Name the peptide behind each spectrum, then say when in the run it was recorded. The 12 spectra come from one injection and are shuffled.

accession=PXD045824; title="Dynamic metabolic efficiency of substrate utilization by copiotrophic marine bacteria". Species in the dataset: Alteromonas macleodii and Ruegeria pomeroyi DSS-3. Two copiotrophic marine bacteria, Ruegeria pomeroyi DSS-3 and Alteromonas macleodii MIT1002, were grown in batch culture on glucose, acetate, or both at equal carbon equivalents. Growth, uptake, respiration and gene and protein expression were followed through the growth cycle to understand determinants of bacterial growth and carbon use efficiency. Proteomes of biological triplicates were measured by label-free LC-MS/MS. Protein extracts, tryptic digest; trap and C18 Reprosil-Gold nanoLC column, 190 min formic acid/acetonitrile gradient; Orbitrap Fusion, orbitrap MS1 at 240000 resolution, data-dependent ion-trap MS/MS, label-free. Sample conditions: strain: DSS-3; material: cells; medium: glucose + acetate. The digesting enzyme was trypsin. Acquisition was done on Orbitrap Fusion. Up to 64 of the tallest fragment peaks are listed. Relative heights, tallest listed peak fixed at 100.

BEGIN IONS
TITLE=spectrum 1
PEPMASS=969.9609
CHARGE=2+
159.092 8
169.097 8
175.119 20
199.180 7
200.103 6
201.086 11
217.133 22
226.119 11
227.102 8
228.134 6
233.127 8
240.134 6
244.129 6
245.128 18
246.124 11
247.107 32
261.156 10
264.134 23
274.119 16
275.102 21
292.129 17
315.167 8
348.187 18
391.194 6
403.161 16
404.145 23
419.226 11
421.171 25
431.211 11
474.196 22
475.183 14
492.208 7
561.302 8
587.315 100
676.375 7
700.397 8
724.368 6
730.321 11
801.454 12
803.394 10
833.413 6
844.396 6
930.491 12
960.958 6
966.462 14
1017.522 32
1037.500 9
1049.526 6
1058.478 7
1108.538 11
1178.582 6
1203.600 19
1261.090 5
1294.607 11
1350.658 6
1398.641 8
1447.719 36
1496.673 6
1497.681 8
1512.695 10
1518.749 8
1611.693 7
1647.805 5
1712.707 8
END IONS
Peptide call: QYEAPFWSETLPAASGGK - 0.99
Ion assignments: 159.092 = imm(W), 169.097 = AP internal, 201.086 = EA internal, 217.133 = PF-CO internal, 240.134 = PAA internal, 244.129 = y3-NH3, 245.128 = PF internal, 261.156 = y3, 264.134 = a2, 274.119 = b2-H2O, 275.102 = b2-NH3, 292.129 = b2, 348.187 = y4, 403.161 = b3-H2O, 404.145 = b3-NH3, 419.226 = y5, 421.171 = b3, 431.211 = PFW internal, 474.196 = b4-H2O, 475.183 = b4-NH3, 492.208 = b4, 587.315 = y7, 700.397 = y8, 724.368 = y14++, 801.454 = y9, 930.491 = y10, 960.958 = prec-H2O++, 1017.522 = y11, 1203.600 = y12, 1350.658 = y13, 1447.719 = y14, 1518.749 = y15, 1647.805 = y16
RT: 104.1 min

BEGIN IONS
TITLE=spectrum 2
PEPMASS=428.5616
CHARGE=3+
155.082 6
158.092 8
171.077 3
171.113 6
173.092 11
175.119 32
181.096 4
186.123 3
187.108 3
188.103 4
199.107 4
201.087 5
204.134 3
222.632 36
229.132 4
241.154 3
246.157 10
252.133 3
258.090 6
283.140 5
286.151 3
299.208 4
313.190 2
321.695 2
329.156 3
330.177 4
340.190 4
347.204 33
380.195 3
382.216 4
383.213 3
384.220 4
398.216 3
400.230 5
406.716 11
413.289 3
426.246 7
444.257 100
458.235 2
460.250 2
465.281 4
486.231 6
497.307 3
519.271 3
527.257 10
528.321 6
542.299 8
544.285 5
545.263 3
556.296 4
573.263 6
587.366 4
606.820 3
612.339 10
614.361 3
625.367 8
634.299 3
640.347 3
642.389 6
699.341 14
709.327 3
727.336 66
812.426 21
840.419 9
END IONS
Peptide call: AEERSPGIPTAR - 0.99
Ion assignments: 155.082 = PG internal, 158.092 = y1-NH3, 171.113 = GI internal, 173.092 = a2, 175.119 = y1, 181.096 = PT-H2O internal, 199.107 = PT internal, 201.087 = b2, 222.632 = y4++, 229.132 = y2-NH3, 246.157 = y2, 286.151 = ER internal, 330.177 = y3-NH3, 347.204 = y3, 398.216 = RSPG internal, 426.246 = y4-H2O, 444.257 = y4, 458.235 = a4, 486.231 = b4, 542.299 = y10++, 573.263 = b5, 606.820 = y11++, 614.361 = y6, 699.341 = a7, 709.327 = b7-H2O, 727.336 = b7, 812.426 = a8, 840.419 = b8
RT: 40.5 min

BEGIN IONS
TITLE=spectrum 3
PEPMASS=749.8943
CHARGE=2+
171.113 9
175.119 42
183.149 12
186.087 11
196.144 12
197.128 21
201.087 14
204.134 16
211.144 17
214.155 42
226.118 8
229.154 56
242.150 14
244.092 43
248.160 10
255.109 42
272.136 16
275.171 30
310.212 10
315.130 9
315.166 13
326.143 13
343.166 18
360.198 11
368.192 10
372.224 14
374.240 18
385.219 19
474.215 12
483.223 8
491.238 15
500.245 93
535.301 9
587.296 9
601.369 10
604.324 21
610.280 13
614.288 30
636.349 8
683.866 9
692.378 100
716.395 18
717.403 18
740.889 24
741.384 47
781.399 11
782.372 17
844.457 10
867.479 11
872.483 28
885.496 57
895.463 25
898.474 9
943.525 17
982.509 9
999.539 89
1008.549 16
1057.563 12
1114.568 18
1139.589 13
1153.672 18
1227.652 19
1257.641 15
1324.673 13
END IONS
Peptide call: DRLDNPAILMGQR - 0.99
Ion assignments: 175.119 = y1, 186.087 = GQ internal, 255.109 = b2-NH3, 272.136 = b2, 360.198 = y3, 368.192 = b3-NH3, 385.219 = b3, 474.215 = y4-NH3, 483.223 = b4-NH3, 491.238 = y4, 500.245 = b4, 587.296 = y5-NH3, 604.324 = y5, 614.288 = b5, 683.866 = y12-NH3++, 692.378 = y12++, 717.403 = y6, 740.889 = prec-H2O++, 741.384 = prec-NH3++, 782.372 = b7, 885.496 = y8, 895.463 = b8, 982.509 = y9-NH3, 999.539 = y9, 1008.549 = b9, 1114.568 = y10, 1139.589 = b10, 1227.652 = y11, 1324.673 = b12
Looks chimeric with: QIAENAGVDGAVVAGK, charge 2, m/z 749.90; its peaks: 204.134 = y2, 242.150 = b2, 275.171 = y3, 374.240 = y4, 601.369 = y7, 716.395 = y8, 872.483 = y10, 943.525 = y11, 1057.563 = y12, 1257.641 = y14
RT: 78.3 min

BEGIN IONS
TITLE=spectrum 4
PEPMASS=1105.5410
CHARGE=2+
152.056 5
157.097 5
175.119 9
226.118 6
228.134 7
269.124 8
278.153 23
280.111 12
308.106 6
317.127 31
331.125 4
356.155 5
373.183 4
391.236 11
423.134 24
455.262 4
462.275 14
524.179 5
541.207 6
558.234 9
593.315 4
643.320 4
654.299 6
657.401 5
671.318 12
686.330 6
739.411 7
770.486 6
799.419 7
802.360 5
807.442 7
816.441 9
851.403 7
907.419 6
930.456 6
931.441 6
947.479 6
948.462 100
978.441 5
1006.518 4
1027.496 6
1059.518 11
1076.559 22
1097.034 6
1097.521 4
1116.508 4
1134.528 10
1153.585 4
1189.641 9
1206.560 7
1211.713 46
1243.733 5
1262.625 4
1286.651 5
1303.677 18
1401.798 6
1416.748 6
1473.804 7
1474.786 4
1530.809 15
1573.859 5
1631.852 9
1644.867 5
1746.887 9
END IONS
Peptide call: GVC(cam)FDTGGLNLKPGNSMALMK - 0.99
Ion assignments: 157.097 = b2, 228.134 = LN internal, 269.124 = PGN internal, 278.153 = y2, 280.111 = C(cam)F-CO internal, 308.106 = C(cam)F internal, 317.127 = b3, 331.125 = DTGG internal, 356.155 = PGNS internal, 391.236 = y3, 423.134 = C(cam)FD internal, 462.275 = y4, 524.179 = C(cam)FDT internal, 558.234 = PGNSMA internal, 593.315 = y5, 816.441 = y16++, 851.403 = y8, 930.456 = y9-H2O, 931.441 = y9-NH3, 947.479 = y18++, 948.462 = y9, 1027.496 = y19++, 1059.518 = y10-NH3, 1076.559 = y10, 1097.034 = prec-NH3++, 1116.508 = b11-H2O, 1134.528 = b11, 1189.641 = y11, 1262.625 = b12, 1286.651 = y12-NH3, 1303.677 = y12, 1473.804 = y14, 1530.809 = y15, 1631.852 = y16, 1746.887 = y17
RT: 101.4 min

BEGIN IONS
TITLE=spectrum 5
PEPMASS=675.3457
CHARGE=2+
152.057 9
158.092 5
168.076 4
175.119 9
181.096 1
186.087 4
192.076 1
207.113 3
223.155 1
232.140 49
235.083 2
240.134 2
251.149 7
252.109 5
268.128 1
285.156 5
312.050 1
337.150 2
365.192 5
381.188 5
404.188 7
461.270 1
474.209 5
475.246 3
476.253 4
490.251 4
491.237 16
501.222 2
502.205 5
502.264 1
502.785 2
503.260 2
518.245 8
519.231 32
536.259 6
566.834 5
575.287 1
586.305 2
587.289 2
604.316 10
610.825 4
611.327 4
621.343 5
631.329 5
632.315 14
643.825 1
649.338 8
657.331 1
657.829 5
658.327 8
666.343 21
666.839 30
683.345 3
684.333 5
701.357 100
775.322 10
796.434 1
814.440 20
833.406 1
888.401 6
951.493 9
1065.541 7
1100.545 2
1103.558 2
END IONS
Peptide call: QGVNHLPTVGDGR - 0.90
Ion assignments: 158.092 = a2, 168.076 = b2-H2O, 175.119 = y1, 186.087 = b2, 223.155 = HL-CO internal, 232.140 = y2, 251.149 = HL internal, 252.109 = NH internal, 268.128 = b3-NH3, 285.156 = b3, 365.192 = b7-NH3++, 381.188 = b4-H2O, 404.188 = y4, 476.253 = y9++, 502.264 = b10++, 503.260 = y5, 518.245 = b5-H2O, 519.231 = b5-NH3, 536.259 = b5, 611.327 = y12++, 621.343 = a6, 631.329 = b6-H2O, 632.315 = b6-NH3, 649.338 = b6, 666.343 = prec-H2O++, 666.839 = prec-NH3++, 683.345 = y7-H2O, 684.333 = y7-NH3, 701.357 = y7, 796.434 = y8-H2O, 814.440 = y8, 951.493 = y9, 1065.541 = y10, 1100.545 = b11-H2O
RT: 50.3 min

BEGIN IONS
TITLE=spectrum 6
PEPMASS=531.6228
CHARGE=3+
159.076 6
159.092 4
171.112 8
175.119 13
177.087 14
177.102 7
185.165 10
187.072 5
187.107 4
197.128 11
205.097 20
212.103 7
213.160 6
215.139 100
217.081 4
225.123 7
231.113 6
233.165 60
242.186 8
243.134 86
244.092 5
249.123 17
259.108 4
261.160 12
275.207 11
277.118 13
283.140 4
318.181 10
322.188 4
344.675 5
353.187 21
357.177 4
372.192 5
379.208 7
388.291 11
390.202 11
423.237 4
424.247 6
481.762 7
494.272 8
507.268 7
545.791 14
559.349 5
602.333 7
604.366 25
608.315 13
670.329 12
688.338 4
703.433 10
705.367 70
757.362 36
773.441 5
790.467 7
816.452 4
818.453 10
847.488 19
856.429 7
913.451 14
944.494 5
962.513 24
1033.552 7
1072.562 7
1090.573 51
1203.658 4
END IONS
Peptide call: IEFIGADGSVSELKK - 0.99
Ion assignments: 159.076 = AD-CO internal, 171.112 = IG internal, 187.072 = AD internal, 187.107 = SV internal, 215.139 = a2, 217.081 = SE internal, 225.123 = b2-H2O, 233.165 = FI-CO internal, 242.186 = LK internal, 243.134 = b2, 244.092 = GAD internal, 249.123 = EF-CO internal, 259.108 = EF-H2O internal, 261.160 = FI internal, 275.207 = y2, 277.118 = EF internal, 318.181 = FIG internal, 357.177 = IGAD internal, 372.192 = b3-H2O, 388.291 = y3, 390.202 = b3, 424.247 = y8++, 481.762 = y9++, 545.791 = y11++, 602.333 = y12++, 604.366 = y5, 703.433 = y6, 773.441 = y7-NH3, 790.467 = y7, 847.488 = y8, 962.513 = y9, 1033.552 = y10, 1072.562 = y11-H2O, 1090.573 = y11, 1203.658 = y12
Looks chimeric with: FGVSYQGFR, charge 2, m/z 530.76; its peaks: 175.119 = y1, 205.097 = b2, 322.188 = y2, 379.208 = y3, 507.268 = y4, 670.329 = y5, 757.362 = y6, 856.429 = y7, 913.451 = y8
RT: 78.8 min

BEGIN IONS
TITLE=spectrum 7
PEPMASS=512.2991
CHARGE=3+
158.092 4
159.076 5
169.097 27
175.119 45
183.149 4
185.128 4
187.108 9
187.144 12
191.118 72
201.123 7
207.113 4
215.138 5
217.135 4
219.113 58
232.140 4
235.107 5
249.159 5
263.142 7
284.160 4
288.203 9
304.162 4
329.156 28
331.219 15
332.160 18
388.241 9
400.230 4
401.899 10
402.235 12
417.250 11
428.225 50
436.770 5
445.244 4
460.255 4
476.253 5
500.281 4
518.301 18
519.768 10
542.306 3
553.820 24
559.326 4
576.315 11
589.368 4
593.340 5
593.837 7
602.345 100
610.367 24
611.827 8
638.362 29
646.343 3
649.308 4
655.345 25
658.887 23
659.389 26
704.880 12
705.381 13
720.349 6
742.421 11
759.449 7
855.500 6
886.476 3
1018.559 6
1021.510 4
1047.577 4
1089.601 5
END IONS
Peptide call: AFLPAYLSLVERR - 0.90
Ion assignments: 158.092 = y1-NH3, 169.097 = PA internal, 175.119 = y1, 191.118 = a2, 201.123 = LS internal, 207.113 = AY-CO internal, 219.113 = b2, 235.107 = AY internal, 331.219 = y2, 332.160 = PAY internal, 401.899 = y10+++, 402.235 = y10+++ isotope, 436.770 = y7++, 445.244 = LPAY internal, 500.281 = b5, 518.301 = y8++, 542.306 = y4-NH3, 553.820 = y9++, 559.326 = y4, 593.340 = y10-H2O++, 593.837 = y10-NH3++, 602.345 = y10++, 658.887 = y11++, 659.389 = y11++ isotope, 742.421 = y6-NH3, 759.449 = y6, 855.500 = y7-NH3, 1018.559 = y8-NH3, 1089.601 = y9-NH3
Looks chimeric with: RGDVPIVSALSTLAYDGRR, charge 4, m/z 512.28; its peaks: 329.156 = b3, 388.241 = y3, 428.225 = b4, 638.362 = b6
RT: 111.8 min

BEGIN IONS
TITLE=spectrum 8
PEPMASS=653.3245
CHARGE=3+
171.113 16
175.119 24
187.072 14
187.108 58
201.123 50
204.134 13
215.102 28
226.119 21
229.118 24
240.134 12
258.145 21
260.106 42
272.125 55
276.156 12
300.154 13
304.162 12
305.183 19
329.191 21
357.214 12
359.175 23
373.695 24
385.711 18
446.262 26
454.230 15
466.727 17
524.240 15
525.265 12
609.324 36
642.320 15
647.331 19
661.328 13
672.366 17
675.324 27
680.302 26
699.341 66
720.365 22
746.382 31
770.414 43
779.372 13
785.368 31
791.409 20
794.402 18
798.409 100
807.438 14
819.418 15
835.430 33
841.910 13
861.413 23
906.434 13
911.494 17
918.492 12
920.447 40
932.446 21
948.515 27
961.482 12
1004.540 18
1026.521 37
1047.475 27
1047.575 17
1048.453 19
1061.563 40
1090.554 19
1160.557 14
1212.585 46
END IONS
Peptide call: DLGRAEGVLDADHYGLEK - 0.99
Ion assignments: 171.113 = LG internal, 187.072 = EG internal, 201.123 = a2, 229.118 = b2, 258.145 = a3, 276.156 = y2, 300.154 = LDA internal, 373.695 = y6++, 446.262 = y4, 466.727 = y8++, 524.240 = y9++, 609.324 = y5, 642.320 = b6, 675.324 = b13++, 699.341 = b7, 746.382 = y6, 770.414 = a8, 785.368 = b15++, 798.409 = b8, 841.910 = b16++, 861.413 = y7, 906.434 = b17++, 911.494 = b9, 932.446 = y8, 1026.521 = b10, 1047.475 = y9, 1160.557 = y10, 1212.585 = b12
Looks chimeric with: DVGIEAAC(cam)ALTGK, charge 2, m/z 652.83; its peaks: 204.134 = y2, 215.102 = b2, 272.125 = b3, 305.183 = y3, 720.365 = y7, 791.409 = y8, 920.447 = y9, 1090.554 = y11
RT: 82.3 min

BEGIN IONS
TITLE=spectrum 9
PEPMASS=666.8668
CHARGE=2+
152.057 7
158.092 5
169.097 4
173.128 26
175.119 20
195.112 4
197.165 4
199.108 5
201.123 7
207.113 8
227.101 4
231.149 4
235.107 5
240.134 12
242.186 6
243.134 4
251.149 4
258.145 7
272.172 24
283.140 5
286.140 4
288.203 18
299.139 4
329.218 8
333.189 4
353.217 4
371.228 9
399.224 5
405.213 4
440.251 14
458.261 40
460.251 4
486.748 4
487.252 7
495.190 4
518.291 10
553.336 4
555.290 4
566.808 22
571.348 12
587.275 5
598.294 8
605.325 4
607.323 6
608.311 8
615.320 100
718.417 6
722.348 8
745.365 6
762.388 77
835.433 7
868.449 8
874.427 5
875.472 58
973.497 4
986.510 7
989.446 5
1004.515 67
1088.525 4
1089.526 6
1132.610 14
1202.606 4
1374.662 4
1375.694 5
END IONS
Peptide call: SLKEIFPGQTGR - 0.99
Ion assignments: 158.092 = y1-NH3, 173.128 = a2, 175.119 = y1, 201.123 = b2, 240.134 = KE-H2O internal, 242.186 = LK internal, 243.134 = EI internal, 258.145 = KE internal, 283.140 = PGQ internal, 329.218 = b3, 333.189 = y3, 353.217 = LKE-H2O internal, 371.228 = LKE internal, 440.251 = b4-H2O, 458.261 = b4, 487.252 = EIFP internal, 553.336 = b5-H2O, 566.808 = y10++, 571.348 = b5, 598.294 = y6-NH3, 615.320 = y6, 718.417 = b6, 745.365 = y7-NH3, 762.388 = y7, 875.472 = y8, 986.510 = y9-H2O, 1004.515 = y9, 1132.610 = y10
RT: 65.7 min

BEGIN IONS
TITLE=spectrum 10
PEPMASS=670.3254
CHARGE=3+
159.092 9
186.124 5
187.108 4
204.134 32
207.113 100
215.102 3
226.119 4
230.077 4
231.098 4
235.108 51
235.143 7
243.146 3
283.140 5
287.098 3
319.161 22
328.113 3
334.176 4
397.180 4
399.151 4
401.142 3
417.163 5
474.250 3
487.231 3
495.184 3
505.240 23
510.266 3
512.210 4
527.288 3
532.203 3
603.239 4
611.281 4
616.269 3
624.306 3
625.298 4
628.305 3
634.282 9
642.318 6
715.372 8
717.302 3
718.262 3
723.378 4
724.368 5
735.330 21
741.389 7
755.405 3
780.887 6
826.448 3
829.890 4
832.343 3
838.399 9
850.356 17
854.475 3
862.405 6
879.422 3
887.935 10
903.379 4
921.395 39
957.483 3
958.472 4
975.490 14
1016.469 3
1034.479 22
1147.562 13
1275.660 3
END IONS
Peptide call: AYVDNGNKLIADTEWDGK - 0.99
Ion assignments: 159.092 = imm(W), 186.124 = y2-H2O, 187.108 = y2-NH3, 204.134 = y2, 207.113 = a2, 215.102 = VD internal, 230.077 = DN internal, 231.098 = TE internal, 235.108 = b2, 243.146 = NK internal, 287.098 = DNG internal, 319.161 = y3, 334.176 = b3, 401.142 = DNGN internal, 417.163 = ADTE internal, 487.231 = y4-H2O, 505.240 = y4, 532.203 = DTEW internal, 603.239 = b6-NH3, 616.269 = y5-H2O, 634.282 = y5, 735.330 = y6, 780.887 = y14++, 829.890 = y15-NH3++, 832.343 = y7-H2O, 838.399 = y15++, 850.356 = y7, 862.405 = b8, 879.422 = y16-NH3++, 887.935 = y16++, 903.379 = y8-H2O, 921.395 = y8, 957.483 = b9-H2O, 958.472 = b9-NH3, 975.490 = b9, 1016.469 = y9-H2O, 1034.479 = y9, 1147.562 = y10, 1275.660 = y11
RT: 82.5 min

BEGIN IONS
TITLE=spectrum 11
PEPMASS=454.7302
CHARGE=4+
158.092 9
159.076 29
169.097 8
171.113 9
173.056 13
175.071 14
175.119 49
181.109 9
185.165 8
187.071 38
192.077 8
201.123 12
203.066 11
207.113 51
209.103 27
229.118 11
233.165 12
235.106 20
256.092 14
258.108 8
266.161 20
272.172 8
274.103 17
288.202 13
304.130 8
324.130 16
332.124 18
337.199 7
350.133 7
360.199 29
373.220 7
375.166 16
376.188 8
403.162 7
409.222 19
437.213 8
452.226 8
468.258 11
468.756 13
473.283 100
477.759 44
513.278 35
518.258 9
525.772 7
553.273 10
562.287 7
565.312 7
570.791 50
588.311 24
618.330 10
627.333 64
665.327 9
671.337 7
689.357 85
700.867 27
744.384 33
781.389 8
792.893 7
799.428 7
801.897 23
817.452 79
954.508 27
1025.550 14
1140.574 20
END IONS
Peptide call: AAADSFLDAHKTDLGQR - 0.99
Ion assignments: 158.092 = y1-NH3, 159.076 = AD-CO internal, 171.113 = LG internal, 175.071 = DS-CO internal, 175.119 = y1, 181.109 = AH-CO internal, 187.071 = AD internal, 201.123 = LD-CO internal, 203.066 = DS internal, 207.113 = SF-CO internal, 209.103 = AH internal, 229.118 = LD internal, 235.106 = SF internal, 256.092 = ADS-H2O internal, 258.108 = AAD internal, 266.161 = HK internal, 274.103 = ADS internal, 324.130 = DAH internal, 332.124 = DSF-H2O internal, 337.199 = AHK internal, 350.133 = DSF internal, 360.199 = y3, 376.188 = FLD internal, 437.213 = LDAH internal, 452.226 = DAHK internal, 468.756 = y8-H2O++, 473.283 = y4, 477.759 = y8++, 513.278 = y9++, 570.791 = y10++, 588.311 = y5, 618.330 = y11-H2O++, 627.333 = y11++, 689.357 = y6, 700.867 = y12++, 744.384 = y13++, 792.893 = y14-H2O++, 801.897 = y14++, 817.452 = y7, 954.508 = y8, 1025.550 = y9, 1140.574 = y10
RT: 66.2 min

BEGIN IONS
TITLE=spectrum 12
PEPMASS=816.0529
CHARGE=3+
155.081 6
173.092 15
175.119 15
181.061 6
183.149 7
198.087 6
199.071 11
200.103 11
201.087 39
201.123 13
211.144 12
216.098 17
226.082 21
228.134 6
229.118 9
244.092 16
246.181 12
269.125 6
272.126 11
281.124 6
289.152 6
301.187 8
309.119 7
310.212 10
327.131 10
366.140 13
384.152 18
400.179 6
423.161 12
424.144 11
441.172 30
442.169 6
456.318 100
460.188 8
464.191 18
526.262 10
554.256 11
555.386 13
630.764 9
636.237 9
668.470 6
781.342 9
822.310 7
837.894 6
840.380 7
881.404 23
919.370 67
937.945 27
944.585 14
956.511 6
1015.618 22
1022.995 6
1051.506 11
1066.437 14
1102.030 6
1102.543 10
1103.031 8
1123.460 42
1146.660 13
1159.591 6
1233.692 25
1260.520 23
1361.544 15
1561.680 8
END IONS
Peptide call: ENTGGILSLSLTHGFPWGDC(cam)ER - 0.99
Ion assignments: 175.119 = y1, 201.123 = LS internal, 216.098 = a2, 226.082 = b2-H2O, 228.134 = GGI internal, 244.092 = b2, 327.131 = b3-H2O, 384.152 = b4-H2O, 441.172 = b5-H2O, 460.188 = y7++, 464.191 = y3, 554.256 = b6-H2O, 630.764 = y10++, 636.237 = y5, 781.342 = y13++, 822.310 = y6, 837.894 = y14++, 881.404 = y15++, 919.370 = y7, 937.945 = y16++, 1022.995 = y18++, 1051.506 = y19++, 1066.437 = y8, 1102.030 = y20++, 1123.460 = y9, 1260.520 = y10, 1561.680 = y13
RT: 123.7 min